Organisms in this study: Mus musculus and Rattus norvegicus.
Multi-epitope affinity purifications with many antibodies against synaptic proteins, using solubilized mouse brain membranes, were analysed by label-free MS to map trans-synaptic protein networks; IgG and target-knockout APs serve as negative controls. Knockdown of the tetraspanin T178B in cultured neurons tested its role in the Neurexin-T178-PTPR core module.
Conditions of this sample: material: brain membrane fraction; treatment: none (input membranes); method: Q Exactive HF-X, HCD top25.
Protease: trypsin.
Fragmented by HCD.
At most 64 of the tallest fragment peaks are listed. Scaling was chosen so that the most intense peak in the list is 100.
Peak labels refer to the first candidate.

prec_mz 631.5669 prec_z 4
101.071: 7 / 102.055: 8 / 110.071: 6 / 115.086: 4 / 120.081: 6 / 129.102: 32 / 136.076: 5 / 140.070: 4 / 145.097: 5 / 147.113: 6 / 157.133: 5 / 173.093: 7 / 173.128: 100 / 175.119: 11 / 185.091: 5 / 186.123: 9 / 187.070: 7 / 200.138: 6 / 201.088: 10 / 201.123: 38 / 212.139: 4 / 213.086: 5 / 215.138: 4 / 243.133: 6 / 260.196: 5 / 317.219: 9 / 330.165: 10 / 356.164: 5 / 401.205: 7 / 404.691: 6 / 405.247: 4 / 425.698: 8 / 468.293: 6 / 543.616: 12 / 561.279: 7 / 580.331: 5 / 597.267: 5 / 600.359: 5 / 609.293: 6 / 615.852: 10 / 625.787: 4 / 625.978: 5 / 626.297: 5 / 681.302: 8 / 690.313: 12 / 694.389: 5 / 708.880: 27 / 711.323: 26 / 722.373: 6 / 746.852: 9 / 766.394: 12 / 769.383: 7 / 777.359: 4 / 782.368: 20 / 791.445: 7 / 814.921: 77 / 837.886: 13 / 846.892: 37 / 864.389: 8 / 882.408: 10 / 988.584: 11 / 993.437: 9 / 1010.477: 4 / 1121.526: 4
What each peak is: y1 175.119, y3(2+) 186.123, y4 468.293, y10(2+) 580.331, y11(2+) 615.852, y13(2+) 708.880, y14(2+) 766.394, y15(2+) 814.921, y15(3+) 543.616, b2 173.093, b6 711.323, b6(2+) 356.164, b7(2+) 404.691, a2 145.097, imm. E 102.055, imm. H 110.071, imm. Y 136.076
Hits:
  TAC[Propionamide]HLNPSPDGEAYTLASRPPVR: 70%